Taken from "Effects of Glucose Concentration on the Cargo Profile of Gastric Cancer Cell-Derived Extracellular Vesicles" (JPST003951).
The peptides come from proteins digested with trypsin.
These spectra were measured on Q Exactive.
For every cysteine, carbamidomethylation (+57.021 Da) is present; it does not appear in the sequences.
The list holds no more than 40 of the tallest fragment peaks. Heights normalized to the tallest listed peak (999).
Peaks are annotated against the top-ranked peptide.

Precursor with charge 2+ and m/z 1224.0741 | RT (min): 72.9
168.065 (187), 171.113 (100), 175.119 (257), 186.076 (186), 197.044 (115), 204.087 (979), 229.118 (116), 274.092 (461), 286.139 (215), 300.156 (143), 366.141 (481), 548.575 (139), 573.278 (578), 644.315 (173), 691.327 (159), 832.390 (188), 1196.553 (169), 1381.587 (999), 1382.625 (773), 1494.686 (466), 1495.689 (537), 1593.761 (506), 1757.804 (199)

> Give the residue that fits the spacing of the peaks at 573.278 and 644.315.
The residue matching the gap of 71.037 is alanine (A), residue mass 71.037.

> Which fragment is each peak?
y(1) at 175.119, y(4) at 573.278, y(5) at 644.315, y(7) at 832.390, y(12) at 1381.587, y(13) at 1494.686, y(14) at 1593.761, b(2) at 229.118, b(3) at 286.139, b(6) at 691.327, internal-LG at 171.113, internal-GLE at 300.156, y(13) isotope at 1495.689

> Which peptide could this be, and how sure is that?
- DLGLEYYVIGESFETSAPWDR [0.99]

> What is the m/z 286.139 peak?
The peak at m/z 286.139 is the ion b(3), which here means the first 3 residues (DLG), charge 1+.